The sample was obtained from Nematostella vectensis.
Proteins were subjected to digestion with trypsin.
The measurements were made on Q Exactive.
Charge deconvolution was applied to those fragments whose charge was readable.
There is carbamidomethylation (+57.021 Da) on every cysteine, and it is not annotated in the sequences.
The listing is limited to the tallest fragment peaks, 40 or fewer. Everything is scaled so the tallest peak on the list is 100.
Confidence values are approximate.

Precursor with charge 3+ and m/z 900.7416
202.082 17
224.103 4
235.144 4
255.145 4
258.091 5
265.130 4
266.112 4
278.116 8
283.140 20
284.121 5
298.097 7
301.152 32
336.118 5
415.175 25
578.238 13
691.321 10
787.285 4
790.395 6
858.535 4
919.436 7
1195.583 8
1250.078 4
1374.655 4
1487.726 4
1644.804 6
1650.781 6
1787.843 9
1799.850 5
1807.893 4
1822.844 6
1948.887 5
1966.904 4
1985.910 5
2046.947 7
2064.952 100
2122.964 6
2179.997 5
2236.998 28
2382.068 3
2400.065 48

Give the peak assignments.
2064.952: y16, 2400.065: y19, 301.152: b3, 2236.998: y18, 415.175: y3, 283.140: b3-H2O, 202.082: b2, 578.238: y4, 691.321: y5, 1195.583: y9, 278.116: y2, 919.436: y7, 298.097: int. HC, 2046.947: y16-H2O, 1644.804: y13, 2122.964: b18, 790.395: y6, 2179.997: y17, 258.091: int. PC, 336.118: int. YGD, 284.121: b3-NH3, 1250.078: y20++, 1807.893: y14, 2382.068: y19-H2O

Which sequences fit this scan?
NSVYGDPCYGTYKYIEVLYHCV
P(correct): 0.99

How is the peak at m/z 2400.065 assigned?
Identity of m/z 2400.065: y19 - the last 19 residues (YGDPCYGTYKYIEVLYHCV), charge 1+.

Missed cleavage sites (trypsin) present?
Missed after K13; count 1.

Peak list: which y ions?
y2, y3, y4, y5, y6, y7, y9, y13, y14, y16, y17, y18, y19 and y20.

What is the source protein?
SUEL-type lectin domain-containing protein (NEMVEDRAFT_v1g142158, A7T1R6), residues 280 to 301; it is shared, with other genes numbering 12.